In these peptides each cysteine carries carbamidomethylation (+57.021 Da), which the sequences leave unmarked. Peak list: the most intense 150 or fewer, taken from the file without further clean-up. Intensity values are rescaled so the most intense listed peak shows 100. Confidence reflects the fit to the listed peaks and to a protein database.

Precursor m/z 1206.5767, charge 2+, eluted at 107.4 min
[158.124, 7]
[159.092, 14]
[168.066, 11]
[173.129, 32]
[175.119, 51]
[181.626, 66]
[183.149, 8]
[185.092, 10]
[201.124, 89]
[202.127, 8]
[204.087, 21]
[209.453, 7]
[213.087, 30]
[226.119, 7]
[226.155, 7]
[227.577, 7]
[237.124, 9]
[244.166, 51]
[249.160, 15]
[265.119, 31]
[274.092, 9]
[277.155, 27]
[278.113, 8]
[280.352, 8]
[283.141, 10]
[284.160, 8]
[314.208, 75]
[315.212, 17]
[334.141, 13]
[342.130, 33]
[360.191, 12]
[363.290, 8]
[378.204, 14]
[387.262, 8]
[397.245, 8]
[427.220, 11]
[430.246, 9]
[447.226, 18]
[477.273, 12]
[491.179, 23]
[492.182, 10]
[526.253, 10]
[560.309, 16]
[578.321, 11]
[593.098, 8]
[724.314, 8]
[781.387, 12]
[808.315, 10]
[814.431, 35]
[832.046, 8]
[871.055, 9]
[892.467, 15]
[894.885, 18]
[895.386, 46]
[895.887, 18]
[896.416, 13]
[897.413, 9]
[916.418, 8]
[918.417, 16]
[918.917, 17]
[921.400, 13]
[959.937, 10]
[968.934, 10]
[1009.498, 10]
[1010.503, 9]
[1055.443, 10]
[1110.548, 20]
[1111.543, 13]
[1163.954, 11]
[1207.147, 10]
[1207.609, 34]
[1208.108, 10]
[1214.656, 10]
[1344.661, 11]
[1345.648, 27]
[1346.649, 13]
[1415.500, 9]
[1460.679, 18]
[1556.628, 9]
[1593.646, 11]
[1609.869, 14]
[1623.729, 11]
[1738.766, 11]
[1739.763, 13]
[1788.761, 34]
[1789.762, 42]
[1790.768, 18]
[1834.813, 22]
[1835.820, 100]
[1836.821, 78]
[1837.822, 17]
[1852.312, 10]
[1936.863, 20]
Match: SLIYTPDYDSFTLDTYSWPK
Reliability: 99%
Other possibilities: none
Formula: C114H158N22O36
Theoretical neutral mass: 2411.1209 Da
Explained intensity: 29%
Backbone bonds with an ion: 11 of 19
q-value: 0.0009
Neutral mass: 2411.139 Da
Stretches of unproven order: S1-L2, P6-D9, S10-F11, T15-S17, P19-K20
Annotated peaks: 201.124 b2, 314.208 b3, 244.166 y2, 173.129 a2, 491.179 internal-PDYD, 1834.813 y15, 1110.548 y9, 315.212 b3 13C, 560.309 b5-H2O, 159.092 imm. W, 378.204 internal-IYT, 896.416 y7, 1111.543 y9 13C, 360.191 internal-IYT-H2O, 477.273 b4, 781.387 y6, 578.321 b5, 1344.661 y11, 492.182 internal-PDYD 13C, 1009.498 y8, 897.413 y7 13C, 430.246 y3, 1010.503 y8 13C, 202.127 b2 13C, 226.155 y2-H2O

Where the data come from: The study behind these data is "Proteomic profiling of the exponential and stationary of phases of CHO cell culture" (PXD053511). This sample is of Cricetulus griseus origin. The sample: strain: CHO-K1GS (non-antibody producing); material: cell pellet; medium: CD FortiCHO with 4 mM L-glutamine; treatment: cycloheximide before harvest; dose: 100 µg/ml for 5 min; time: 96 h (exponential phase). The protease here was trypsin. Instrument: Orbitrap Eclipse (fragmentation by HCD).